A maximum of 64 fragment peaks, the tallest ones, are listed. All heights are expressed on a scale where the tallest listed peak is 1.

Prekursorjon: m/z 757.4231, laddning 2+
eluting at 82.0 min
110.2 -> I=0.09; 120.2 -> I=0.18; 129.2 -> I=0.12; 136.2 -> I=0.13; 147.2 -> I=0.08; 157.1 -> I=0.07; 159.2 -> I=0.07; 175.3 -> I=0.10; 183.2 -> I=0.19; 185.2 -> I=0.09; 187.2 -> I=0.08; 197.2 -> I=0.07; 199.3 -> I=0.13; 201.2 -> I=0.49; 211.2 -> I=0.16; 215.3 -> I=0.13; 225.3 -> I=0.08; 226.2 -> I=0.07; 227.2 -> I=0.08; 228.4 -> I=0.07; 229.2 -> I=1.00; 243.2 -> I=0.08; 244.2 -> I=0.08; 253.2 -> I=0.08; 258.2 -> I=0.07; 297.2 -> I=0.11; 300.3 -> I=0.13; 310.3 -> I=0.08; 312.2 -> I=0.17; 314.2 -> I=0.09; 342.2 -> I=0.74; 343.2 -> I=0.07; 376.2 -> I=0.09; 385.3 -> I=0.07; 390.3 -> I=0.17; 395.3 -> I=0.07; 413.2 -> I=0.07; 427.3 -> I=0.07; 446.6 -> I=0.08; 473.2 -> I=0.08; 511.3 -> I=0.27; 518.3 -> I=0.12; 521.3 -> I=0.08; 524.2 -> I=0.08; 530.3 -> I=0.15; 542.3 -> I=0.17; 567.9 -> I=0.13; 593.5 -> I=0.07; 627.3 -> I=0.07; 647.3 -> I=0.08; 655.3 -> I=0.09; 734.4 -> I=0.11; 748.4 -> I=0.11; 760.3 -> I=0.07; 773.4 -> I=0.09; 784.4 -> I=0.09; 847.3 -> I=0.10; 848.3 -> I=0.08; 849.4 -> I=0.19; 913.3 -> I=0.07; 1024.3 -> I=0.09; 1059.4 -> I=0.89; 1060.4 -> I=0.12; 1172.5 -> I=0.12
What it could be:
1. DLIIPLTTELEEK, 0.99
Formula: C68H116N14O24; Mass error: +2.0 ppm; Explained intensity: 50%; Cleavages seen: 7 of 12; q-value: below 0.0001; Stretches of unproven order: D1-L2, P5-L6, L10-E12
Labelled peaks: 129.2 = y_1-H2O | 147.2 = y_1 | 201.2 = a_2 | 211.2 = b_2-H2O | 229.2 = b_2 | 258.2 = y_2-H2O | 314.2 = a_3 | 342.2 = b_3 | 427.3 = a_4 | 518.3 = y_4 | 521.3 = y_9-H2O^2 | 524.2 = a_5 | 530.3 = y_9^2 | 647.3 = y_5 | 849.4 = y_7 | 1059.4 = y_9 | 1060.4 = y_9 M+1 | 1172.5 = y_10

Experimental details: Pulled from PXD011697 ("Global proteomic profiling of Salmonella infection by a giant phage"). The specimen is from Salmonella phage SPN3US. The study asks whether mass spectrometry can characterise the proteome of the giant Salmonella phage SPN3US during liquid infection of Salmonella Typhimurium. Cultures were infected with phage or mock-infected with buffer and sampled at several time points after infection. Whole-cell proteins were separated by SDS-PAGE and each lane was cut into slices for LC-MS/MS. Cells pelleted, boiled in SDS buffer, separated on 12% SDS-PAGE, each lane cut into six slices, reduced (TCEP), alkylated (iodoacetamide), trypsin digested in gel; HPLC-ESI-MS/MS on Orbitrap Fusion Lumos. Sample details: material: cells; medium: M9CA medium with glucose. Peptides were produced with trypsin as the protease. Acquired on Orbitrap Fusion Lumos. Fragment m/z values are accurate only to about 0.5.